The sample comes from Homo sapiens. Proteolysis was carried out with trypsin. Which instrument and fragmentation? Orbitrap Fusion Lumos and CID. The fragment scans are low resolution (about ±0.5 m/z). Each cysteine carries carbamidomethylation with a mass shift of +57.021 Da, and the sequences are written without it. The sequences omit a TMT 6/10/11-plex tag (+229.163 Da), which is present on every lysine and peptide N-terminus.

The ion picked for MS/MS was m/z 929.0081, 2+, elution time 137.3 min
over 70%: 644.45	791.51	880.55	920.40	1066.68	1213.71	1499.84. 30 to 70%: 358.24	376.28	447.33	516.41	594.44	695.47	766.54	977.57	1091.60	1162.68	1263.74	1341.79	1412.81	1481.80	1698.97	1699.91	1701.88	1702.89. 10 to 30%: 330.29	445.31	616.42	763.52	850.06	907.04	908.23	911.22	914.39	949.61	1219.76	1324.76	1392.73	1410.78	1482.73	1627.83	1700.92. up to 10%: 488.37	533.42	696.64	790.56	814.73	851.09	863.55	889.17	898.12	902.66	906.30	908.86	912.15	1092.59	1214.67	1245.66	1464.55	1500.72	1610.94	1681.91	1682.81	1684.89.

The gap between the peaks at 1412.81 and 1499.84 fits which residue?
With a residue mass of 87.03, serine (S) matches the gap of 87.03.

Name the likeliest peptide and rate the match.
QSAQFWNATFAK
Match confidence: 99%

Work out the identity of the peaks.
1066.68 → y7
880.55 → y6
791.51 → b5
644.45 → b4
1499.84 → y11
920.40 → prec-H2O++
1213.71 → y8
695.47 → y4
1091.60 → b7
766.54 → y5
1162.68 → b8
1341.79 → y9
977.57 → b6
1481.80 → b11
1263.74 → b9
594.44 → y3
376.28 → y1
516.41 → b3
447.33 → y2
1412.81 → y10
358.24 → b1
1410.78 → b10
1392.73 → b10-H2O
763.52 → a5
445.31 → b2
949.61 → a6
616.42 → a4
330.29 → a1
1324.76 → y9-NH3
1482.73 → b11 isotope
863.55 → y6-NH3
1500.72 → y11 isotope
1214.67 → y8 isotope
1245.66 → b9-H2O
1092.59 → b7 isotope
488.37 → a3
696.64 → y4 isotope

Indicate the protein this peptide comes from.
Telomere-associated protein RIF1 (RIF1, Q5UIP0), residues 930 to 941.

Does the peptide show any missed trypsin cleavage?
It has none.

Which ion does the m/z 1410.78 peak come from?
m/z 1410.78 is assigned as b10, that is, the first 10 residues (QSAQFWNATF), charge 1+.